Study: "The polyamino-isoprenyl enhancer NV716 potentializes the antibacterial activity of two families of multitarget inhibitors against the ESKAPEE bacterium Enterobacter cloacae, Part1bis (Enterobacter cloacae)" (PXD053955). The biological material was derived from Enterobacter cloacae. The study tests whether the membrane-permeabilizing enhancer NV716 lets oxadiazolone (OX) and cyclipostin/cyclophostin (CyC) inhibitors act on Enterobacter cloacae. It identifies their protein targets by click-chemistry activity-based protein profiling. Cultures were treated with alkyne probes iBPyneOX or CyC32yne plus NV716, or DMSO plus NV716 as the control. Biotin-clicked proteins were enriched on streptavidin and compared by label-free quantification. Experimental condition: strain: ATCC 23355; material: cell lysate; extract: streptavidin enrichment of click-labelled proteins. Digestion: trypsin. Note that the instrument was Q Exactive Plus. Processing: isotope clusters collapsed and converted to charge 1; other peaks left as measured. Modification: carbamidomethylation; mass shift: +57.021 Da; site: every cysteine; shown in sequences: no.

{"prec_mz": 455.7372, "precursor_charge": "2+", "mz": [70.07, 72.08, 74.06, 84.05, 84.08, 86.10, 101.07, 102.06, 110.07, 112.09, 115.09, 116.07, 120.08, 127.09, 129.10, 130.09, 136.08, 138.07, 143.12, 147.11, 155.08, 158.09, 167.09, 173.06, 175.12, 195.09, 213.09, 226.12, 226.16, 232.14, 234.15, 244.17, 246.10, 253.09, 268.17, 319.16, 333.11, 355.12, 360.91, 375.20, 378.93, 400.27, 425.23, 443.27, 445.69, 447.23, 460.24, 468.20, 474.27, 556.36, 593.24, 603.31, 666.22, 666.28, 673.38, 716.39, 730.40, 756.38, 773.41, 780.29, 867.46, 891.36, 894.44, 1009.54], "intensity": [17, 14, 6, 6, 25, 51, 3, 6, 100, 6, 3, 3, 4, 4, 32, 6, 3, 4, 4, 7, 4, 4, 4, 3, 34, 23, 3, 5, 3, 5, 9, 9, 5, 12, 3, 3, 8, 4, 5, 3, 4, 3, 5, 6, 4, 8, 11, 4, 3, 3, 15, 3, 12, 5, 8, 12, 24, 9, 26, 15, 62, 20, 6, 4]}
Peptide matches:
1. HGCLPK[+43.0058]R (confidence 90%)
Formula: C37H63N15O10S; Error: -0.5 ppm; Explained intensity: 42%; Bonds covered: 5 of 6; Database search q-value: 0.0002; Precursor neutral mass: 909.460 Da; Order not shown by the fragments: P5-K6
Annotated peaks:
70.07  imm(P)
86.10  imm(L/I)
110.07  imm(H)
112.09  imm(R-NH3)
158.09  y1-NH3
167.09  a2
175.12  y1
195.09  b2
355.12  b3
443.27  y3
468.20  b4
556.36  y4
716.39  y5
756.38  y6-NH3
773.41  y6